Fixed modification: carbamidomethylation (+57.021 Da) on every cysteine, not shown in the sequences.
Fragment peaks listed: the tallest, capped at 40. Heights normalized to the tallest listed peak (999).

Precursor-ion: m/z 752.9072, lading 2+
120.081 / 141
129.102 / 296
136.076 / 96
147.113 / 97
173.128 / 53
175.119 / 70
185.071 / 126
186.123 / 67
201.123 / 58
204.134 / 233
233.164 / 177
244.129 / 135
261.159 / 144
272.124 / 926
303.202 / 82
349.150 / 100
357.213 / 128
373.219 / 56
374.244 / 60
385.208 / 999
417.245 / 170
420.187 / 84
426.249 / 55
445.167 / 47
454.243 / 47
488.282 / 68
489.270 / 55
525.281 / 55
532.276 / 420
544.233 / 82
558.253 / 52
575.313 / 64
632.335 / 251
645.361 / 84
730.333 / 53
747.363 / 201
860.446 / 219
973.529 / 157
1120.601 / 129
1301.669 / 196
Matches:
#1 [+43.0058]-DIIFLLDGSANVGK, 0.99
Modified residues: carbamylation on the N-terminus | Precursor mass error: +4.3 ppm | Intensity explained: 85% | Source protein: Collagen alpha-3(VI) chain (COL6A3, P12111) | Location: 639-652 | Species: Homo sapiens | Observed mass: 1503.800 Da | Residues the ladder does not order: D1-I2
Fragment assignments: immonium F = 120.08, y1-H2O = 129.10, y1 = 147.11, y2-H2O = 186.12, y2 = 204.13, int. IF-CO = 233.16, a2 = 244.13, int. IF = 261.16, b2 = 272.12, y3 = 303.20, a3 = 357.21, int. IIF = 374.24, b3 = 385.21, y4 = 417.25, y5 = 488.28, int. FLLD = 489.27, b4 = 532.28, y6 = 575.31, y7 = 632.34, b5 = 645.36, y8-NH3 = 730.33, y8 = 747.36, y9 = 860.45, y10 = 973.53, y11 = 1120.60, b12 = 1301.67

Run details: Sample from Homo sapiens. The sample: clinical group: histologically normal; time: fetal; material: testis; extract: basic reversed-phase peptide fractionation; method: basic reversed-phase fractionation, LTQ Orbitrap Elite; fraction: 23. For digestion, trypsin was used. Fragmented using HCD.